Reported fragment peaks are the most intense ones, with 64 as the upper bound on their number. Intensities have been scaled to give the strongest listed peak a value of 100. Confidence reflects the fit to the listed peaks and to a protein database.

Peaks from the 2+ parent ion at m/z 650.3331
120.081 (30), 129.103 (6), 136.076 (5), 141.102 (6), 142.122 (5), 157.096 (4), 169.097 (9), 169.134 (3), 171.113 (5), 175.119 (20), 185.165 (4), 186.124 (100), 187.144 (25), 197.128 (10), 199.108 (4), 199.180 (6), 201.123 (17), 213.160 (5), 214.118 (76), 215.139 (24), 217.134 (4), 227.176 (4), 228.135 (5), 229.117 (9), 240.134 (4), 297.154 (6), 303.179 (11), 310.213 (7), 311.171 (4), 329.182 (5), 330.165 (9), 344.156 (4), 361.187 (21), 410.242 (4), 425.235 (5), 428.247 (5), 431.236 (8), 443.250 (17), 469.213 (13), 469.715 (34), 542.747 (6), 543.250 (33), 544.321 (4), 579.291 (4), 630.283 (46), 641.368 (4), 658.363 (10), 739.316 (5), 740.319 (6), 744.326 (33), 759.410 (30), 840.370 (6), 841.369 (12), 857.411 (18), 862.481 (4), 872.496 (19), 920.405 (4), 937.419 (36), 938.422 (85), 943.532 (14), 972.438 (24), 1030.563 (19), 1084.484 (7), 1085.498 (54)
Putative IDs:
* LTLDINPENDR (prob. 99%)
Monoisotopic mass: 1298.6466 Da
Intensity explained: 23%
Bonds covered: 6 of 10
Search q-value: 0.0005
Interpreted peaks: 630.283 (y5) | 744.326 (y6) | 187.144 (a2) | 215.139 (b2) | 972.438 (y8) | 175.119 (y1) | 857.411 (y7) | 443.250 (b4) | 197.128 (b2-H2O) | 330.165 (int. TLD) | 310.213 (b3-H2O) | 425.235 (b4-H2O)

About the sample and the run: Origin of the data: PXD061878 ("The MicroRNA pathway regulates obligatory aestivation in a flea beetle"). Sample organism: Psylliodes chrysocephalus. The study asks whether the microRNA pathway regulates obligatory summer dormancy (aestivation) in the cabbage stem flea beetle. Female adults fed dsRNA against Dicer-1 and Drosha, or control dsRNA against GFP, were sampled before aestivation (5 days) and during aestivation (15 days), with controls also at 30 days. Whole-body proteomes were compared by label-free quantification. Sample details: material: whole body, adult females (pool of 4). The protein sample was treated with trypsin for digestion. Spectra from Q Exactive, fragmentation method HCD.